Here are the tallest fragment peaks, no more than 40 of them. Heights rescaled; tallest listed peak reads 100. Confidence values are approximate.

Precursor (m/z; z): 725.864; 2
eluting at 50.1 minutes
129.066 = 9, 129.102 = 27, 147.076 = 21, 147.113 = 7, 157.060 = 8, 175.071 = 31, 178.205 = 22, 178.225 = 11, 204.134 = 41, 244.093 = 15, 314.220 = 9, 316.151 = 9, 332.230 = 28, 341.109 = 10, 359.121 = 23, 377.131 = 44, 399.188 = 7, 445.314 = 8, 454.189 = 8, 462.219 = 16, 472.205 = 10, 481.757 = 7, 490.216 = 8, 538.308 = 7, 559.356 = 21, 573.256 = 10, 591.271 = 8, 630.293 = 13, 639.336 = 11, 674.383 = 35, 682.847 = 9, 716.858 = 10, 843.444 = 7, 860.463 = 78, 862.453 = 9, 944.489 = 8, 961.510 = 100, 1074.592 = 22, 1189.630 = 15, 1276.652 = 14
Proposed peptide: SSSDLTWDNLKGK (prob. 0.99)
Calculated monoisotopic mass: 1449.7100 Da; Matched intensity: 83%; Bond coverage: 11 of 12; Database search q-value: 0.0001; Measured neutral mass: 1449.713 Da
Interpreted peaks:
129.066 = 9 "unknown", 129.102 = 27 "y1-H2O", 147.076 = 21 "a2", 147.113 = 7 "y1", 157.060 = 8 "b2-H2O", 175.071 = 31 "b2", 178.205 = 22 "unknown", 178.225 = 11 "unknown", 204.134 = 41 "y2", 244.093 = 15 "b3-H2O", 314.220 = 9 "y3-H2O", 316.151 = 9 "int(SDL)", 332.230 = 28 "y3", 341.109 = 10 "unknown", 359.121 = 23 "b4-H2O", 377.131 = 44 "b4", 399.188 = 7 "unknown", 445.314 = 8 "y4", 454.189 = 8 "unknown", 462.219 = 16 "a5", 472.205 = 10 "b5-H2O", 481.757 = 7 "unknown", 490.216 = 8 "b5", 538.308 = 7 "unknown", 559.356 = 21 "y5", 573.256 = 10 "b6-H2O", 591.271 = 8 "unknown", 630.293 = 13 "unknown", 639.336 = 11 "unknown", 674.383 = 35 "y6", 682.847 = 9 "unknown", 716.858 = 10 "parent-H2O++", 843.444 = 7 "y7-NH3", 860.463 = 78 "y7", 862.453 = 9 "unknown", 944.489 = 8 "y8-NH3", 961.510 = 100 "y8", 1074.592 = 22 "y9", 1189.630 = 15 "y10", 1276.652 = 14 "y11"

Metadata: The sample is from Macaca mulatta. Sample conditions: material: depleted plasma; health: cortical injury of primary motor cortex; time: 14 days after injury (before second infusion). The sample was digested using trypsin. Instrument: Orbitrap Fusion Lumos; fragmentation: HCD.